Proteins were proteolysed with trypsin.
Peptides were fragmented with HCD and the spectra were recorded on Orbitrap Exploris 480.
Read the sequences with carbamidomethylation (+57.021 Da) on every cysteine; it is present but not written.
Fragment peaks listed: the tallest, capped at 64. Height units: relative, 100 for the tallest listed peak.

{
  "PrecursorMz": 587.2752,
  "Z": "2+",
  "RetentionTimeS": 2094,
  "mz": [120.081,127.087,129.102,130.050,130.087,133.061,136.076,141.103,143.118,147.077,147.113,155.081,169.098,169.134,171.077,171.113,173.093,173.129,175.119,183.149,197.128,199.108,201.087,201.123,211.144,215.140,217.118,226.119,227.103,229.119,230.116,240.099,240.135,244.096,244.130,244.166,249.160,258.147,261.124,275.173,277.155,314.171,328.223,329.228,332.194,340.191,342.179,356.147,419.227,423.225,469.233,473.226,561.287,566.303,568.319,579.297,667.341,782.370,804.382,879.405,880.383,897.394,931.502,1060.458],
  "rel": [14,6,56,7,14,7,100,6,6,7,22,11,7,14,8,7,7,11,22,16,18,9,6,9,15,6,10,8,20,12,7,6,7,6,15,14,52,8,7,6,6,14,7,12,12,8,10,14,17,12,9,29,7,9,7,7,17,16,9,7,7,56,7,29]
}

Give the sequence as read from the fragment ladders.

The precursor is at m/z 587.2752, its charge is 2+, and its neutral mass is 1172.536 Da.

For the y series, read from the C-terminus and start from water plus a proton (19.018):
y1 147.113: +128.095 = K
y2 275.173: +128.060 = Q
y3 332.194: +57.021 = G
y4 419.227: +87.033 = S
y6 667.341: +248.114 = a gap consistent with F + T
y7 782.370: +115.029 = D
y8 897.394: +115.024 = D
y9 1060.458: +163.064 = Y
From the final y ion to the full peptide (MH+): 113.09 = L/I

The steps fix LYDD[gap 248.114]SGQK, where a mass stands for residues that they leave open. L is written for L/I.

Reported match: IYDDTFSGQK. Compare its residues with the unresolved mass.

248.114 Da is TF, whose residues add up to 248.116.
Its calculated mass is 1172.535 Da, and the precursor gives 1172.536.

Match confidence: near certain
Peak annotations:
m/z 120.081: imm F
m/z 129.102: y1-H2O
m/z 130.087: y1-NH3
m/z 136.076: imm Y
m/z 147.113: y1
m/z 249.160: a2
m/z 258.147: y2-NH3
m/z 275.173: y2
m/z 277.155: b2
m/z 332.194: y3
m/z 419.227: y4
m/z 667.341: y6
m/z 782.370: y7
m/z 897.394: y8
m/z 1060.458: y9